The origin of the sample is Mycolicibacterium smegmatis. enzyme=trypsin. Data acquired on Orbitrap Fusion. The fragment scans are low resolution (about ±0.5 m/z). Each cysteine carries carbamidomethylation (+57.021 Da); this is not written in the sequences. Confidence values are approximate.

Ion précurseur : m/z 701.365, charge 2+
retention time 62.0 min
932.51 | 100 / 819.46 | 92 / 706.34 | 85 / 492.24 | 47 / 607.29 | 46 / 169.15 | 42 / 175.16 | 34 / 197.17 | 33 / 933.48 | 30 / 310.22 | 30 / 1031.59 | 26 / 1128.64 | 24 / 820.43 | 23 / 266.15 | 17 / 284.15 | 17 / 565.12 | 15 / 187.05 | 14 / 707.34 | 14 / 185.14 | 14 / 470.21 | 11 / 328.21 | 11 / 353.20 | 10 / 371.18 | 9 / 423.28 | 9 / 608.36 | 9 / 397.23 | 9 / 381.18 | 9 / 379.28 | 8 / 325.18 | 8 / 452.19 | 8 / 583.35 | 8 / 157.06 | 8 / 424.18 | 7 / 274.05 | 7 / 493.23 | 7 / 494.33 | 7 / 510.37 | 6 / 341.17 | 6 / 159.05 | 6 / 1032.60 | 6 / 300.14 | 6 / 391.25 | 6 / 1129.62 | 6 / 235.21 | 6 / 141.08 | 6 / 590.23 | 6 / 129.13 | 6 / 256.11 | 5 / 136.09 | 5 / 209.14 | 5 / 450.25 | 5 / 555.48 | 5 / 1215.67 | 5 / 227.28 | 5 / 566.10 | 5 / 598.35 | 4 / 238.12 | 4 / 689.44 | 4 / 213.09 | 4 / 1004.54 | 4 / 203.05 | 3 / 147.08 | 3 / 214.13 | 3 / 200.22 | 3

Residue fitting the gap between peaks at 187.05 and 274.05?
The step is 87.00; serine (S) has residue mass 87.03 and matches it.

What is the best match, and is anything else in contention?
ADSPVLLVDTTDR
Confidence in the match: confident, 99%

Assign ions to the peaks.
157.06 -> y1-H2O, 159.05 -> a2, 169.15 -> b2-H2O, 175.16 -> y1, 187.05 -> b2, 256.11 -> b3-H2O, 274.05 -> b3, 353.20 -> b4-H2O, 371.18 -> b4, 391.25 -> y3, 452.19 -> b5-H2O, 470.21 -> b5, 492.24 -> y4, 493.23 -> y4 M+1, 565.12 -> y10²⁺, 583.35 -> b6, 590.23 -> y5-NH3, 607.29 -> y5, 706.34 -> y6, 707.34 -> y6 M+1, 819.46 -> y7, 820.43 -> y7 M+1, 932.51 -> y8, 933.48 -> y8 M+1, 1031.59 -> y9, 1032.60 -> y9 M+1, 1128.64 -> y10, 1129.62 -> y10 M+1, 1215.67 -> y11

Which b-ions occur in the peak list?
b2, b3, b4, b5 and b6.

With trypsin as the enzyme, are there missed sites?
None present.

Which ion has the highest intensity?
The signal at m/z 932.51 corresponds to y8, namely the last 8 residues (LLVDTTDR), charge 1+.